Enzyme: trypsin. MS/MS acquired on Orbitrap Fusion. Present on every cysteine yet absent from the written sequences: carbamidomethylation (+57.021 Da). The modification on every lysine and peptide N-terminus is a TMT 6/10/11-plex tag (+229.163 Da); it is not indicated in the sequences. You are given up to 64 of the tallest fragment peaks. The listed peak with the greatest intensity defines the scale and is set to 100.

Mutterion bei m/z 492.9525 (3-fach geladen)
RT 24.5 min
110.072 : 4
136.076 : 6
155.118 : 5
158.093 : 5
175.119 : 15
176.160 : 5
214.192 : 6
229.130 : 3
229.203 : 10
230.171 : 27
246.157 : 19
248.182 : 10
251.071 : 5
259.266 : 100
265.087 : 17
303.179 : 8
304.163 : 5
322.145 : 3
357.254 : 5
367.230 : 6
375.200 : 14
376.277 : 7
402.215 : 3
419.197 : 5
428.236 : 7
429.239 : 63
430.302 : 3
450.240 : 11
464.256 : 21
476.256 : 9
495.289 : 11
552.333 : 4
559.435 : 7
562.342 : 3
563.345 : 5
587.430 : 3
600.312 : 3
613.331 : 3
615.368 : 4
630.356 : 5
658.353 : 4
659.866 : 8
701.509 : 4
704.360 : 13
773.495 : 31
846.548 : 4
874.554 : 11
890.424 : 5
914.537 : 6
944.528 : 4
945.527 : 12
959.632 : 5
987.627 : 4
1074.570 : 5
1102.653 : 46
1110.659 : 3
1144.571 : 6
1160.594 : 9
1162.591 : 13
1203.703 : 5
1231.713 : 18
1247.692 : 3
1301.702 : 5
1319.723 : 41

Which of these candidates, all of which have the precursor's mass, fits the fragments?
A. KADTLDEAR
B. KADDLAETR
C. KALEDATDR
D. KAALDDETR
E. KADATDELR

Chosen: A (KADTLDEAR). Tally of matched b and y ions: 9 for A, 5 for B, 3 for C, 3 for D and 5 for E.

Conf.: 0.99
Ion assignments:
| m/z | ion |
|---|---|
| 158.09 | y1-NH3 |
| 175.12 | y1 |
| 229.13 | y2-NH3 |
| 230.17 | intact tag |
| 246.16 | y2 |
| 375.20 | y3 |
| 559.44 | a1 |
| 587.43 | b1 |
| 704.36 | y6 |
| 773.50 | b3 |
| 890.42 | y8 |
| 959.63 | a5 |
| 987.63 | b5 |
| 1102.65 | b6 |